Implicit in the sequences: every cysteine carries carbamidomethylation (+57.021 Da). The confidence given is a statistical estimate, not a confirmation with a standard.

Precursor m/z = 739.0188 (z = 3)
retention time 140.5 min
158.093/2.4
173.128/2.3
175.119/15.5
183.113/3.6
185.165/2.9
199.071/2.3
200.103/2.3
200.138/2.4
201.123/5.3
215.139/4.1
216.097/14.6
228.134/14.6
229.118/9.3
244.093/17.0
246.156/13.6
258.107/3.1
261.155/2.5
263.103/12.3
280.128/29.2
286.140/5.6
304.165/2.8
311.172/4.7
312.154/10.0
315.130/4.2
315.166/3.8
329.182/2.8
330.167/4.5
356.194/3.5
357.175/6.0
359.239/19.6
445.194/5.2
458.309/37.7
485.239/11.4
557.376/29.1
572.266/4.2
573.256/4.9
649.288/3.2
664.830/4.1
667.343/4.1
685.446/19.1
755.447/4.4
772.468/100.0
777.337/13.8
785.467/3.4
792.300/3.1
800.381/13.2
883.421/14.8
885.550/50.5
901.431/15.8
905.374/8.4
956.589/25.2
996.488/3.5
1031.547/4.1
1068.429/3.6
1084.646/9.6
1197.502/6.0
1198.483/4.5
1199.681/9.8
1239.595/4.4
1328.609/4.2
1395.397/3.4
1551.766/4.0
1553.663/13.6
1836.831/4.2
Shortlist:
1. LDGAEYLMMREEDILGVFN | 0.90
Monoisotopic mass: 2214.0337 Da | Error: +0.4 ppm | Backbone bonds with an ion: 7 of 18 | Protein: Co-chaperonin GroES (groES, A0A1Z3NDR4) | Observed mass: 2214.035 Da
Fragment annotation:
158.093/2.4 <?>
173.128/2.3 <?>
175.119/15.5 <?>
183.113/3.6 <?>
185.165/2.9 <?>
199.071/2.3 <?>
200.103/2.3 <?>
200.138/2.4 <?>
201.123/5.3 <a2>
215.139/4.1 <?>
216.097/14.6 <?>
228.134/14.6 <?>
229.118/9.3 <b2>
244.093/17.0 <?>
246.156/13.6 <?>
258.107/3.1 <?>
261.155/2.5 <?>
263.103/12.3 <y2-NH3>
280.128/29.2 <y2>
286.140/5.6 <b3>
304.165/2.8 <?>
311.172/4.7 <?>
312.154/10.0 <?>
315.130/4.2 <?>
315.166/3.8 <?>
329.182/2.8 <a4>
330.167/4.5 <?>
356.194/3.5 <?>
357.175/6.0 <b4>
359.239/19.6 <?>
445.194/5.2 <?>
458.309/37.7 <?>
485.239/11.4 <?>
557.376/29.1 <?>
572.266/4.2 <?>
573.256/4.9 <?>
649.288/3.2 <b6>
664.830/4.1 <?>
667.343/4.1 <?>
685.446/19.1 <?>
755.447/4.4 <?>
772.468/100.0 <?>
777.337/13.8 <b13 2+>
785.467/3.4 <?>
792.300/3.1 <?>
800.381/13.2 <?>
883.421/14.8 <?>
885.550/50.5 <?>
901.431/15.8 <?>
905.374/8.4 <?>
956.589/25.2 <?>
996.488/3.5 <?>
1031.547/4.1 <?>
1068.429/3.6 <?>
1084.646/9.6 <?>
1197.502/6.0 <?>
1198.483/4.5 <?>
1199.681/9.8 <?>
1239.595/4.4 <?>
1328.609/4.2 <?>
1395.397/3.4 <?>
1551.766/4.0 <?>
1553.663/13.6 <b13>
1836.831/4.2 <b16>
Probably co-isolated: AGVQESLDTLDQAISQVVLAR/3 at m/z 738.40, with y1 175.119, b3 228.134, y2 246.156, b4 356.194, y3 359.239, y4 458.309, y5 557.376, b6 572.266, y7 772.468, b8 800.381, y8 885.550, b9 901.431, y9 956.589, y10 1084.646

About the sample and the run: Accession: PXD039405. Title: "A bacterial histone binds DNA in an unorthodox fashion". The sample: organism: Bdellovibrio bacteriovorus; material: cells; extract: whole cell extract; method: Q Exactive, HCD, 120 min gradient. Cleavage enzyme: trypsin. Fragmentation used: HCD.